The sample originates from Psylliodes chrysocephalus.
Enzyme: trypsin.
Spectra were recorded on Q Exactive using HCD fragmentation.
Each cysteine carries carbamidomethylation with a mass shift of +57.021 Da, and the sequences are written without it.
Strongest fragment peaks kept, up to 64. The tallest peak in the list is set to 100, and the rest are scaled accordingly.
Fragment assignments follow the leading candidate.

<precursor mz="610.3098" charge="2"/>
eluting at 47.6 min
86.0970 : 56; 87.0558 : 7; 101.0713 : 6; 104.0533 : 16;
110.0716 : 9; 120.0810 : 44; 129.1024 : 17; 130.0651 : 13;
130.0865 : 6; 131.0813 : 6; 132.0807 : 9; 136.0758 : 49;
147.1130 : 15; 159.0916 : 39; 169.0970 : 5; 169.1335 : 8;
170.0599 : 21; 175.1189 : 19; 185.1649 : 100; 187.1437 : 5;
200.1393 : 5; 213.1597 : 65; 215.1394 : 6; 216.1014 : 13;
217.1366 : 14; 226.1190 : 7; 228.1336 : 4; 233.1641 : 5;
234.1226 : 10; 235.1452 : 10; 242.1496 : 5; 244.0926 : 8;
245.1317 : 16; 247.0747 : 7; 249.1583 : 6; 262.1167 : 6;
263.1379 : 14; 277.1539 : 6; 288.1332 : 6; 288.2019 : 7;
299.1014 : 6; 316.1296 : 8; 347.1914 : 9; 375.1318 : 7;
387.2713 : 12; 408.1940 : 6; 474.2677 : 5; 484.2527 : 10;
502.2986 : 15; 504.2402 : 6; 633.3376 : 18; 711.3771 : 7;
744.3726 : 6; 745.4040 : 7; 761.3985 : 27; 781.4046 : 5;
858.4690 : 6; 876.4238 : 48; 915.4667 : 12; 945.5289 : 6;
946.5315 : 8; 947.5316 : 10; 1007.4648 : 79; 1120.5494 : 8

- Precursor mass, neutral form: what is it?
  1218.605 Da, where the mass equals 2 times (m/z − 1.00728).

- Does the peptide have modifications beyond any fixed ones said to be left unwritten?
  No reportable modification.

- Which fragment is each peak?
  175.12 [y1 +R]; 288.20 [y2 +I]; 387.27 [y3 +V]; 502.30 [y4 +D]; 633.34 [y5 +M]; 761.40 [y6 +Q]; 876.42 [y7 +D]; 1007.46 [y8 +M]; 504.24 [y8(2+)]; 1120.55 [y9 +L]; 213.16 [b2 +VL]; 744.37 [y6-17]; 185.16 [a2]; 217.14 [int(LM-28)]; 244.09 [int(DQ)]; 245.13 [int(LM)]; 247.07 [int(MD)]; 375.13 [int(MDQ)]; 86.10 [immonium L/I]; 101.07 [immonium Q]; 104.05 [immonium M]

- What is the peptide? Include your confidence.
  VLMDQMDVIR, 99%